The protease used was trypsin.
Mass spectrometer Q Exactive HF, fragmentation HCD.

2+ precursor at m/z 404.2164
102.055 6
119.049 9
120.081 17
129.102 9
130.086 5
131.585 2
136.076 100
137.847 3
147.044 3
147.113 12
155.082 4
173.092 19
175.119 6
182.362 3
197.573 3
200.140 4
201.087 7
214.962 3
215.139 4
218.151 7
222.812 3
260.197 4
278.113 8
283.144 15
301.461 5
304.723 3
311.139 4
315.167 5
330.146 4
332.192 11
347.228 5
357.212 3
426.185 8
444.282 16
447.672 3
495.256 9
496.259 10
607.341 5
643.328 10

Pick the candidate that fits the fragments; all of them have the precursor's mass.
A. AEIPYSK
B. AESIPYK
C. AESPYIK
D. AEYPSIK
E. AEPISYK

D
For the b and y ions, the match counts are 3 for A, 3 for B, 4 for C, 6 for D and 3 for E.

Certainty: near certain
Peak labels: 102.055 is imm(E) | 129.102 is y1-H2O | 130.086 is y1-NH3 | 136.076 is imm(Y) | 147.113 is y1 | 173.092 is a2 | 201.087 is b2 | 260.197 is y2 | 347.228 is y3 | 444.282 is y4 | 607.341 is y5